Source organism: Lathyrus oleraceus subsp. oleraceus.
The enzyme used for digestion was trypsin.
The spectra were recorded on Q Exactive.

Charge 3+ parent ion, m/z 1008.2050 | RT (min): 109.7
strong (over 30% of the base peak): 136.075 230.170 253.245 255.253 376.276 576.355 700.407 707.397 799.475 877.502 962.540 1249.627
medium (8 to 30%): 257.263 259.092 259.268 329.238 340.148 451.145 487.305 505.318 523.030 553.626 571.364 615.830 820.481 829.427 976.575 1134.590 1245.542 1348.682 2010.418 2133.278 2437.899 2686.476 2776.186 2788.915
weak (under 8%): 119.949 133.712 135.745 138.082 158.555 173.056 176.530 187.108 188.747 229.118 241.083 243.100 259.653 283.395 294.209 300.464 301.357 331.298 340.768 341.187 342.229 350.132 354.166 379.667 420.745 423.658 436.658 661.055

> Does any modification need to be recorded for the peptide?
Yes, this peptide carries a TMT 6/10/11-plex tag on the N-terminus and a TMT 6/10/11-plex tag on K23.

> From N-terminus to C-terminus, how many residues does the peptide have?
Its length is 23 residues.

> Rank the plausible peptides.
1. [TMT6plex]-VLEEVYGDDVEELDVLVGLMAEK[TMT6plex] (confidence 99%)

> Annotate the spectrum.
136.075 (Y immonium), 173.056 (internal GD), 229.118 (internal EV), 230.170 (whole tag), 241.083 (internal EE-H2O), 259.092 (internal EE), 329.238 (b1), 376.276 (y1), 451.145 (internal YGDD), 487.305 (y2-H2O), 505.318 (y2), 571.364 (b3), 576.355 (y3), 700.407 (b4), 707.397 (y4), 799.475 (b5), 820.481 (y5), 877.502 (y6), 962.540 (b6), 976.575 (y7), 1134.590 (b8), 1348.682 (b10)

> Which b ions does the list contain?
b1, b3, b4, b5, b6, b8 and b10.

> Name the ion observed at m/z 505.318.
The signal at m/z 505.318 corresponds to y2, namely the last 2 residues (EK), charge 1+.